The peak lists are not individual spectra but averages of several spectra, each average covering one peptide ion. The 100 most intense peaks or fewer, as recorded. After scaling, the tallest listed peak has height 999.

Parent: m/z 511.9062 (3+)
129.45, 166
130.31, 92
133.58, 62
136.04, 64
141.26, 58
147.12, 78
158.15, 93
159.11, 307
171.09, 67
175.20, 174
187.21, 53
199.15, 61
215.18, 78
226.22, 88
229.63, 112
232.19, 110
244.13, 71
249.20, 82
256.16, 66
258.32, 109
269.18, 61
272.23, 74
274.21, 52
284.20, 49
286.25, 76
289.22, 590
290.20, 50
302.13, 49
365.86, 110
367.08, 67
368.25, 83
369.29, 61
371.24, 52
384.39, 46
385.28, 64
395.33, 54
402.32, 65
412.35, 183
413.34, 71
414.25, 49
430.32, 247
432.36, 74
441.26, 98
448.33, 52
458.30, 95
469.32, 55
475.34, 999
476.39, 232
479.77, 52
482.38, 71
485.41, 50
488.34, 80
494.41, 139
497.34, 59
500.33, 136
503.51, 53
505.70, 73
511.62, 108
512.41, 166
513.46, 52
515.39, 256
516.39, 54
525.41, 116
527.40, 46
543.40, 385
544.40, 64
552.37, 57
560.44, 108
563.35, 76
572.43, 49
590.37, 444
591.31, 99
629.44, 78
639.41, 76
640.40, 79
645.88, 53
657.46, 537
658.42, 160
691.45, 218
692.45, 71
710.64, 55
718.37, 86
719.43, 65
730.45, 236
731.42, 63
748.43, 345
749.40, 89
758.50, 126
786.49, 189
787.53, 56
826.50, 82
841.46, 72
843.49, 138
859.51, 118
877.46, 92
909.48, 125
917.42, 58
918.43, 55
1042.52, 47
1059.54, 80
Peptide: ERGSLNEGTDWGGR
Reliability: almost certain, 99%
Formula: C62H96N22O24
Calculated monoisotopic mass: 1532.6968 Da
Interpreted peaks: 475.34 -> y4 | 289.22 -> y3 | 657.46 -> b6 | 590.37 -> y5 | 543.40 -> b5 | 748.43 -> y7 | 159.11 -> immonium W | 515.39 -> a5 | 430.32 -> b4 | 730.45 -> y7-H2O | 476.39 -> y4 M+1 | 691.45 -> y6 | 786.49 -> b7 | 412.35 -> b4-H2O | 175.20 -> y1 | 658.42 -> b6 M+1 | 843.49 -> b8 | 859.51 -> y8-H2O | 525.41 -> b5-H2O | 232.19 -> y2 | 365.86 -> y7-H2O^2 | 258.32 -> a2 | 591.31 -> y5 M+1 | 458.30 -> y4-NH3 | 158.15 -> y1-NH3 | 877.46 -> y8 | 749.40 -> y7 M+1 | 826.50 -> b8-NH3 | 1059.54 -> b10 | 640.40 -> b6-NH3 | 215.18 -> y2-NH3 | 286.25 -> b2 | 639.41 -> b6-H2O | 413.34 -> b4-H2O M+1 | 692.45 -> y6 M+1 | 544.40 -> b5 M+1 | 269.18 -> b2-NH3 | 787.53 -> b7 M+1

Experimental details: The sample was prepared from Zea mays. MS2 fragmentation method: HCD. Fragment m/z values are accurate only to about 0.5.